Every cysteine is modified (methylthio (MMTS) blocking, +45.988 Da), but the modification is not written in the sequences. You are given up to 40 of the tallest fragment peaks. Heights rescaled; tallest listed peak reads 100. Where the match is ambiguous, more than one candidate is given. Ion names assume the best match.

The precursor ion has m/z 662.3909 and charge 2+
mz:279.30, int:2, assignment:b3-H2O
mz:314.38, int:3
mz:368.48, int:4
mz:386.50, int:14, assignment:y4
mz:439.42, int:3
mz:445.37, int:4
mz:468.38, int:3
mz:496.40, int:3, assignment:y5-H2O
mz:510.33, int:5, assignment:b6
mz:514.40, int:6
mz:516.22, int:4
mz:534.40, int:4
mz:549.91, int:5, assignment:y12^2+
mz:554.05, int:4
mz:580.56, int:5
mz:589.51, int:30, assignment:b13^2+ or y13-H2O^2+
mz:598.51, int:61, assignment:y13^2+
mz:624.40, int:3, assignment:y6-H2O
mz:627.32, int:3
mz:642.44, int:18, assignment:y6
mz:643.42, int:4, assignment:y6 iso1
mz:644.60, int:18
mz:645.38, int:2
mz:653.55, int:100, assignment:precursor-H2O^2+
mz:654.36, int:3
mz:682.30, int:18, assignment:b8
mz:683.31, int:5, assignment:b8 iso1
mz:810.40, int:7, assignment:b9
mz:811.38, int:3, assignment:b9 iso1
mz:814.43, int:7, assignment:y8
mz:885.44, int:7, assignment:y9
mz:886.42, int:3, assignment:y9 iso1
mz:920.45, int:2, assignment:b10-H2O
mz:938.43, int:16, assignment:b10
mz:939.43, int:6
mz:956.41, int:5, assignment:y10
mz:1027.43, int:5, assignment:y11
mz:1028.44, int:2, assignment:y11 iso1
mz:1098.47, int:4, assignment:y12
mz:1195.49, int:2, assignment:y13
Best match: KPAAAAGDKKPAAK
Certainty: 99%
Mods: none | Molecular formula: C58H102N18O17 | Mass error: +0.2 ppm | Protein match: Uncharacterized protein (BEMITA_LOCUS6289, A0A9P0ABS0) | Location: 9-22 | Species: Bemisia tabaci | Order not shown by the fragments: G7-D8, P11-K14

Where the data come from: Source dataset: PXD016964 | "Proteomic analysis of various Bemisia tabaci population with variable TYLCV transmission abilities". Sample: Bemisia tabaci. Experimental condition: material: whole adult insects; medium: cotton seedlings. Protease: trypsin. The mass spectrometer was LTQ Orbitrap Velos. Fragment m/z values are accurate only to about 0.5.